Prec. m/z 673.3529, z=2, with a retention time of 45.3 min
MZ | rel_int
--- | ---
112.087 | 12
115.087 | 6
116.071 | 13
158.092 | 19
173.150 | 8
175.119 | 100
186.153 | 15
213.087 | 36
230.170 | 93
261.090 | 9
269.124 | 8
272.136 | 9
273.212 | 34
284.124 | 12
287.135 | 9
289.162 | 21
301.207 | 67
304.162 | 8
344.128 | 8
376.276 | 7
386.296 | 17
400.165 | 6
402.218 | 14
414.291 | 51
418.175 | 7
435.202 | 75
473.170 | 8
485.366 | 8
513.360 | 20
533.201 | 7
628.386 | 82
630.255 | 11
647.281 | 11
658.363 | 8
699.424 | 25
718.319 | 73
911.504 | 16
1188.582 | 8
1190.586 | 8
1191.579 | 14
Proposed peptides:
- [+229.1629]-ALVDAPDMER	99%
Mods: a TMT 6/10/11-plex tag on the N-terminus | Elemental formula: C54[13C]4H97N14[15N]O19S | Monoisotopic mass: 1344.6910 Da | Mass error: +0.2 ppm | Share of listed intensity explained: 85% | Neutral mass: 1344.691 Da | Residues whose order the peaks leave open: P6-D7
Peaks accounted for: 112.087 = imm(R-NH3), 158.092 = y1-NH3, 175.119 = y1, 213.087 = int(PD), 230.170 = whole tag, 261.090 = int(ME), 273.212 = a1, 284.124 = int(DAP), 287.135 = y2-NH3, 301.207 = b1, 304.162 = y2, 344.128 = int(PDM), 386.296 = a2, 414.291 = b2, 418.175 = y3-NH3, 435.202 = y3, 473.170 = int(PDME), 485.366 = a3, 513.360 = b3, 533.201 = y4-NH3, 628.386 = b4, 630.255 = y5-NH3, 647.281 = y5, 699.424 = b5, 718.319 = y6, 911.504 = b7

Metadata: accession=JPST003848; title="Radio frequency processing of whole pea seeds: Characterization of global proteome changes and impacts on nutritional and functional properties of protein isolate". Organism of origin: Lathyrus oleraceus subsp. oleraceus. Sample conditions: material: seed protein isolate. The digestion used trypsin. The measurements used Q Exactive as the mass spectrometer and HCD for fragmentation.